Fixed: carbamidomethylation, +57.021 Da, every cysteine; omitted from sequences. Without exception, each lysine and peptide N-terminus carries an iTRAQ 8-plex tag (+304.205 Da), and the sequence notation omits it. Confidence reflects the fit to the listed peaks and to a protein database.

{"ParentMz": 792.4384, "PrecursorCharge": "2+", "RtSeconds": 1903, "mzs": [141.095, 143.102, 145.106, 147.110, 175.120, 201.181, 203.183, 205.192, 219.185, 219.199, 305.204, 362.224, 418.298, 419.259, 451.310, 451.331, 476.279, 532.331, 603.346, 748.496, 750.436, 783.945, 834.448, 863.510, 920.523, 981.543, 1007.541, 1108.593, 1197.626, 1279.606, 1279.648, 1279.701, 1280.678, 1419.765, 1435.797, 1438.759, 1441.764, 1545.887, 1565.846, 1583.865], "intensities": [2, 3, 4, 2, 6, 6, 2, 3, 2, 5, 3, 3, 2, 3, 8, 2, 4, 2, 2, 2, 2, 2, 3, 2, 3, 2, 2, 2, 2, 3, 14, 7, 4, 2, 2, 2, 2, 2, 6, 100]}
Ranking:
* GNTSGIFSELVR	0.90
Formula: C62[13C]7H114N19[15N]O22; Intensity explained: 55%; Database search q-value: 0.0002; Precursor neutral mass: 1582.862 Da; Order taken from the database: G1-N2, S8-E9, L10-V11
Fragment assignments: 175.12: y_1, 476.28: b_2, 603.35: y_5, 834.45: b_6, 863.51: y_7, 920.52: y_8, 981.54: b_7, 1007.54: y_9, 1108.59: y_10, 1197.63: b_9, 1583.87: precursor

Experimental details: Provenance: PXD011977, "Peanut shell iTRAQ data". Source organism: Arachis hypogaea. Conditions of this sample: run type: fraction series; material: shell; extract: high-pH reversed-phase peptide fraction; itraq channels: mixed treatment conditions. The peptides result from digestion with trypsin. The peptides were measured on TripleTOF 5600.